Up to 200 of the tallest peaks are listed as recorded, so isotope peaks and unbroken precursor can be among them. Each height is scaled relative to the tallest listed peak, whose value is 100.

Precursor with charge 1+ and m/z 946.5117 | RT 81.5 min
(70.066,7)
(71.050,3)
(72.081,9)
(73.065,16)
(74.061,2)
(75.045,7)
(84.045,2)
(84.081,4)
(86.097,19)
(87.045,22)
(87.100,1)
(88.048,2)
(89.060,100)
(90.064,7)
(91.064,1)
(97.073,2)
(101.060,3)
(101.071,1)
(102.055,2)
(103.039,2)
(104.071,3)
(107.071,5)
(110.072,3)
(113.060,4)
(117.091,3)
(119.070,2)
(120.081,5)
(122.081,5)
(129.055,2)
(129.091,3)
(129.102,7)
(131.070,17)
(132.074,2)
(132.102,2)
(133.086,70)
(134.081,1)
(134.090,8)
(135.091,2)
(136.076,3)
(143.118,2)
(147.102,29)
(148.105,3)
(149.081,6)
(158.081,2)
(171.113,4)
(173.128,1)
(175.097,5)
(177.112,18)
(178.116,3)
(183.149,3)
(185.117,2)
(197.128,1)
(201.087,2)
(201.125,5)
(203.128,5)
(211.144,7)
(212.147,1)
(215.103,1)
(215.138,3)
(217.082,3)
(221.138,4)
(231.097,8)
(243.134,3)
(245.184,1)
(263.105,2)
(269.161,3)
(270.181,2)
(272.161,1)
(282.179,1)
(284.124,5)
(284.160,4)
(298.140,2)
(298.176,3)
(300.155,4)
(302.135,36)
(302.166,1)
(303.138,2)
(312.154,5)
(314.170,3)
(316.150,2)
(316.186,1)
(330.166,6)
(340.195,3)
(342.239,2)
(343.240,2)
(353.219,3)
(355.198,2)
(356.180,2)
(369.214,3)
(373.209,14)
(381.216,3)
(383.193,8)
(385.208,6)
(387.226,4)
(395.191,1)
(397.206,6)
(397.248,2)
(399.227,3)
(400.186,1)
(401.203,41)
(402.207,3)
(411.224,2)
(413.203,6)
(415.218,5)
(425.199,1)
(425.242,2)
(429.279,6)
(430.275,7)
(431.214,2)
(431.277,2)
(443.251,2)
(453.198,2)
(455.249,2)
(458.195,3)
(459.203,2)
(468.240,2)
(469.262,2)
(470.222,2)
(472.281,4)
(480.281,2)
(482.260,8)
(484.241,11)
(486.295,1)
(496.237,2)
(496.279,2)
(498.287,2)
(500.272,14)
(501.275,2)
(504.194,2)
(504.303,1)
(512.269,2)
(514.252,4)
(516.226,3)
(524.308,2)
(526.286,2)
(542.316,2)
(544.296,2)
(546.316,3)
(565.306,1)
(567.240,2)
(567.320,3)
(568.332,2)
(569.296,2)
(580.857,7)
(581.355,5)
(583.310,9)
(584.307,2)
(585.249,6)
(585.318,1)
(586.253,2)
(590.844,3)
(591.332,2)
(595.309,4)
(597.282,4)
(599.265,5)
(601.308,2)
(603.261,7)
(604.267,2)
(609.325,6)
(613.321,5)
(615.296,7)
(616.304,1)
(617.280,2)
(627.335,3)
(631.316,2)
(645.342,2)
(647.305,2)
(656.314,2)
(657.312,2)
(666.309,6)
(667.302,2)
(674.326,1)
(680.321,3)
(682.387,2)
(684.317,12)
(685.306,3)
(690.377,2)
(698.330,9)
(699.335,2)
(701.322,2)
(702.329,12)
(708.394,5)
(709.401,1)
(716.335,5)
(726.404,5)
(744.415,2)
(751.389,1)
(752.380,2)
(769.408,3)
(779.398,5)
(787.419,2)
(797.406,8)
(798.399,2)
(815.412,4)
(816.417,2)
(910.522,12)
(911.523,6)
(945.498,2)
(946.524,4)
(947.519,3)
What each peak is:
y1 132.102
y2 245.184
y5 546.316
b2 231.097
b3 302.135
b4 401.203
b5 500.272
b6 615.296
b7 702.329
b8 815.412
b4-H2O 383.193
b5-H2O 482.260
b6-H2O 597.282
b7-H2O 684.317
b8-H2O 797.406
a1 74.061
a4 373.209
a8 787.419
internal-AVV 270.181
internal-DSI-H2O 298.140
internal-EAV 300.155
internal-VVD 314.170
internal-DSI 316.150
internal-AVVD 385.208
internal-VDSI 415.218
imm. V 72.081
imm. E-H2O 84.045
imm. L/I 86.097
imm. E 102.055
imm. L/I isotope 87.100
b3 isotope 303.138
b4 isotope 402.207
b5 isotope 501.275
b6 isotope 616.304
b8 isotope 816.417
Best candidate: TEAVVDSIL
How sure: almost certain, 99%
Modified residues: none
Elemental formula: C41H71N9O16
Calculated mass: 945.5019 Da
Precursor error: +2.7 ppm
Matched intensity: 25%
From protein: T-complex protein 1 subunit zeta (CCT6A, P40227)
Protein's organism: Homo sapiens
Stretches of unproven order: T1-E2

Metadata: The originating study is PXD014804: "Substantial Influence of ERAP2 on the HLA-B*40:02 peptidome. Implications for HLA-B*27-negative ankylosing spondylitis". Sample from Homo sapiens. The sample: strain: HMy2.C1R transfected with HLA-B*40:02; material: B lymphoblastoid cells; extract: HLA class I-bound peptides (W6/32 immunoaffinity, acid elution). Prep note: protease digestion skipped. Instrument: Q Exactive, HCD.